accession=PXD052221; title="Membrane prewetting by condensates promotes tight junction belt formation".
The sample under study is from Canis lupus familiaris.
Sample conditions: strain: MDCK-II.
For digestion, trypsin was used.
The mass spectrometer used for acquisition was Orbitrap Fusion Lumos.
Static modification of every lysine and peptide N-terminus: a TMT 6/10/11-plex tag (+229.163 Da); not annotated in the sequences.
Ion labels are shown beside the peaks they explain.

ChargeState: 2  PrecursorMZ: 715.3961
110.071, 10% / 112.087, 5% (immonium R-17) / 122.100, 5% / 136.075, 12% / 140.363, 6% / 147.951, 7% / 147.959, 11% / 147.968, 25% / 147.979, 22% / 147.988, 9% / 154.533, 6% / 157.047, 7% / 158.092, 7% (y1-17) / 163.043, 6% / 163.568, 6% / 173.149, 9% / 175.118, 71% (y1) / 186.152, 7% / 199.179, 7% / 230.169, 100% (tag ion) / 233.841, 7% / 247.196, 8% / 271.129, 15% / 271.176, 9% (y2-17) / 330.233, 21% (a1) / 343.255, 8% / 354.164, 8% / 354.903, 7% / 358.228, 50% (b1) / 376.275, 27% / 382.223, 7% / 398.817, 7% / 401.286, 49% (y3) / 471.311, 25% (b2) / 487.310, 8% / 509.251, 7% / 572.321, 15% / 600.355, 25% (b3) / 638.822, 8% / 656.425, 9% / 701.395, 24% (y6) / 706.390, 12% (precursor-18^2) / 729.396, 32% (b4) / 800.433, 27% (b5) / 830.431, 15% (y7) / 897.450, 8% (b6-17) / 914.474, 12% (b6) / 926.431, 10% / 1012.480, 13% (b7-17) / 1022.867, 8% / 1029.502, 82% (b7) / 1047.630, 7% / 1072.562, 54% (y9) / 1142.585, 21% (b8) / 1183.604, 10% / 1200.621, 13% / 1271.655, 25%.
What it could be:
1. QLEEANDLLR (confident)
Elemental formula: C58[13C]4H105N16[15N]O21
Error: +0.1 ppm
Share of listed intensity explained: 64%
Bond coverage: 9 of 9
Protein's organism: Canis lupus
Order taken from the database: none